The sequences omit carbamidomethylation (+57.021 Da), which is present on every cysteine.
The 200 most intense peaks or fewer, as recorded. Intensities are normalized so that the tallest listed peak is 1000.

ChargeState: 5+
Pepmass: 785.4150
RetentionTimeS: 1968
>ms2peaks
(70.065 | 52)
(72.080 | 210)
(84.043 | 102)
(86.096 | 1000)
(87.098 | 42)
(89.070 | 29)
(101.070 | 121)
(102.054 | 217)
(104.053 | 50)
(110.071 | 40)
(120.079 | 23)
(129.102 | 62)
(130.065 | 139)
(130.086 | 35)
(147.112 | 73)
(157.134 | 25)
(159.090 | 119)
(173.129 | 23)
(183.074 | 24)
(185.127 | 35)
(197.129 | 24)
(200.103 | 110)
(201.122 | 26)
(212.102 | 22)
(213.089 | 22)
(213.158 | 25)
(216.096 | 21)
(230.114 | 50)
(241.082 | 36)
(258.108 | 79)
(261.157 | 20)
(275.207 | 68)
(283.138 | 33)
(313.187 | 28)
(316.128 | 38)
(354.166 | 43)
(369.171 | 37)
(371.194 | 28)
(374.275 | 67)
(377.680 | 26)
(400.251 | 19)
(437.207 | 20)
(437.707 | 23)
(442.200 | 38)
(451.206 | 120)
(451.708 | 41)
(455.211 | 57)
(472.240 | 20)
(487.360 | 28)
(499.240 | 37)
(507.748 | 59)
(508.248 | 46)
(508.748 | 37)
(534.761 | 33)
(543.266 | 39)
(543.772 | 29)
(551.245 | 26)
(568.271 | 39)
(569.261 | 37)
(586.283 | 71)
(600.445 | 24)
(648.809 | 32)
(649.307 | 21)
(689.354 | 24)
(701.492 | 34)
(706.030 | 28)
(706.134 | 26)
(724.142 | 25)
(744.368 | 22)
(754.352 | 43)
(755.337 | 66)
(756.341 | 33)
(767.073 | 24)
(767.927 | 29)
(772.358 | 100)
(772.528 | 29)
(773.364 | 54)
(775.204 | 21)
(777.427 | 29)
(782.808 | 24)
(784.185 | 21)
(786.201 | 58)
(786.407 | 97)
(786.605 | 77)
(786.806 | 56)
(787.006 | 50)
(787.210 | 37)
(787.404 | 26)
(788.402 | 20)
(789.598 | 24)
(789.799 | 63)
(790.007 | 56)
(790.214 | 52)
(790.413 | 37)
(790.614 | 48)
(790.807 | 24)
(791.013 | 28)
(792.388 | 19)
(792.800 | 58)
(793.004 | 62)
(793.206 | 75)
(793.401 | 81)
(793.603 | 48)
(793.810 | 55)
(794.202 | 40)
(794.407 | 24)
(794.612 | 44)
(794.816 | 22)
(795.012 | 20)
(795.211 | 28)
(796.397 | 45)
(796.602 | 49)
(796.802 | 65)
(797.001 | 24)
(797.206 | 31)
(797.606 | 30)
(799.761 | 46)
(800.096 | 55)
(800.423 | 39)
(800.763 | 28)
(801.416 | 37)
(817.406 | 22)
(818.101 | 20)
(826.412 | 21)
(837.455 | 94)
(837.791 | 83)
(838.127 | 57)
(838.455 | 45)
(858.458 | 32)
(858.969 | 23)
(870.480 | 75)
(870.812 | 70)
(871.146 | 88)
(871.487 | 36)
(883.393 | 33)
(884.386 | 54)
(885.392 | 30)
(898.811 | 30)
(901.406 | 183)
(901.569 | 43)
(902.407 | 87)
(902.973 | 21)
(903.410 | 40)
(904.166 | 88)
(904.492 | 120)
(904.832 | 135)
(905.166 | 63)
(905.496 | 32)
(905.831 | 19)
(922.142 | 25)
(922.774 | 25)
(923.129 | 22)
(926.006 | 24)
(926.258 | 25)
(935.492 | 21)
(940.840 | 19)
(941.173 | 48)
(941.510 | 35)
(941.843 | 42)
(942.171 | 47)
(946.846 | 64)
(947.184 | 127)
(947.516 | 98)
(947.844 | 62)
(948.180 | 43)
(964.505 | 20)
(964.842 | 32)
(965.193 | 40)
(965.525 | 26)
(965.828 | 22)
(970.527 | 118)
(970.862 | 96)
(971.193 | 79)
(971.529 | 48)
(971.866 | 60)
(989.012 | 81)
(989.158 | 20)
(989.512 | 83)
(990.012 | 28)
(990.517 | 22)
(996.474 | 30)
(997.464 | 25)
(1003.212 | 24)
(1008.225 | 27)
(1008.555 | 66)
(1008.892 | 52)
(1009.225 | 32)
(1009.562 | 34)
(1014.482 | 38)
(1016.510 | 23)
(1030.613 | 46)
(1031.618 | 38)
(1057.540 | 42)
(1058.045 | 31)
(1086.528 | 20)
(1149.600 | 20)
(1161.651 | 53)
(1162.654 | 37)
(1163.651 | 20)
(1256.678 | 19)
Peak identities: 147.112 -> y1, 275.207 -> y2, 374.275 -> y3, 487.360 -> y4, 600.445 -> y5, 701.492 -> y6, 772.528 -> y7, 901.569 -> y8, 1030.613 -> y9, 1161.651 -> y10, 858.458 -> y15²⁺, 989.012 -> y18²⁺, 1057.540 -> y19²⁺, 1149.600 -> y21²⁺, 799.761 -> y22³⁺, 837.455 -> y23³⁺, 870.480 -> y24³⁺, 904.166 -> y25³⁺, 946.846 -> y26³⁺, 970.527 -> y27³⁺, 1008.225 -> y28³⁺, 258.108 -> b2, 371.194 -> b3, 472.240 -> b4, 586.283 -> b5, 772.358 -> b6, 901.406 -> b7, 1014.482 -> b8, 129.102 -> y1-H2O, 130.086 -> y1-NH3, 241.082 -> b2-NH3, 354.166 -> b3-NH3, 455.211 -> b4-NH3, 568.271 -> b5-H2O, 569.261 -> b5-NH3, 754.352 -> b6-H2O, 755.337 -> b6-NH3, 883.393 -> b7-H2O, 884.386 -> b7-NH3, 996.474 -> b8-H2O, 997.464 -> b8-NH3, 101.070 -> a1, 230.114 -> a2, 744.368 -> a6, 157.134 -> internal IA-CO, 173.129 -> internal TV-CO, 185.127 -> internal IA, 200.103 -> internal AQ, 201.122 -> internal TV, 213.158 -> internal VL, 216.096 -> internal TN, 313.187 -> internal IAQ, 316.128 -> internal WE, 70.065 -> P immonium, 72.080 -> V immonium, 84.043 -> E-H2O immonium, 86.096 -> L/I immonium, 102.054 -> E immonium, 104.053 -> M immonium, 110.071 -> H immonium, 159.090 -> W immonium, 87.098 -> L/I immonium iso1, 756.341 -> b6-NH3 iso1, 773.364 -> b6 iso1, 800.096 -> y22³⁺ iso1, 800.423 -> y22³⁺ iso2, 800.763 -> y22³⁺ iso3, 837.791 -> y23³⁺ iso1, 838.127 -> y23³⁺ iso2, 838.455 -> y23³⁺ iso3, 870.812 -> y24³⁺ iso1, 871.146 -> y24³⁺ iso2, 871.487 -> y24³⁺ iso3, 885.392 -> b7-NH3 iso1, 902.407 -> b7 iso1, 903.410 -> b7 iso2, 904.492 -> y25³⁺ iso1, 904.832 -> y25³⁺ iso2, 905.166 -> y25³⁺ iso3, 947.184 -> y26³⁺ iso1, 947.516 -> y26³⁺ iso2, 947.844 -> y26³⁺ iso3, 970.862 -> y27³⁺ iso1, 971.193 -> y27³⁺ iso2, 971.529 -> y27³⁺ iso3, 989.512 -> y18²⁺ iso1, 990.012 -> y18²⁺ iso2, 990.517 -> y18²⁺ iso3, 1008.555 -> y28³⁺ iso1, 1008.892 -> y28³⁺ iso2, 1009.225 -> y28³⁺ iso3, 1031.618 -> y9 iso1, 1058.045 -> y19²⁺ iso1, 1162.654 -> y10 iso1, 1163.651 -> y10 iso2
ID: QELTNWEIAQTVLVALHSSSPTQEVMEEATLIVKK (confident)
Monoisotopic mass: 3922.0398 Da | Mass error: -0.3 ppm | Bond coverage: 26 of 34 | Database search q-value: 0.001 | Residues whose order the peaks leave open: Q1-E2, A15-L16, P21-V25

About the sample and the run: Enzymatic digestion was performed using trypsin. The method of fragmentation was CID.